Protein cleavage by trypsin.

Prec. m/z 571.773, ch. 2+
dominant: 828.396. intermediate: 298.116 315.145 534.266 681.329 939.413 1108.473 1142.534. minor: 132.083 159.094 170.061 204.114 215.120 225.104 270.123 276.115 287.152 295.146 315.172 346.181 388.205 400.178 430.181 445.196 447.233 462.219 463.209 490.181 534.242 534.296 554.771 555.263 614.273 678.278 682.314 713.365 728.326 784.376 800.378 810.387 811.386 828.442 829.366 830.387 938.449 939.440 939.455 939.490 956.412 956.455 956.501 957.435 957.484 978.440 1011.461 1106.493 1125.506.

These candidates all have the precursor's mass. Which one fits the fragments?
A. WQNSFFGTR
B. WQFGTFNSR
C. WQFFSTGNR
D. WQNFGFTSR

Result: C, WQFFSTGNR. Count of matched b and y ions: 3 for A, 5 for B, 8 for C and 3 for D.

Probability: 0.99
Annotated peaks: 159.09: Imm-W, 287.15: a2+, 298.12: b2-NH3+, 315.15: b2+, 346.18: y3+, 447.23: y4+, 462.22: b3+, 534.27: y5+, 681.33: y6+, 810.39: y7-H2O+, 811.39: y7-NH3+, 828.40: y7+, 938.45: y8-H2O+, 939.44: y8-NH3+, 939.46: y8-H2O+ 13C, 956.46: y8+, 1142.53: precursor+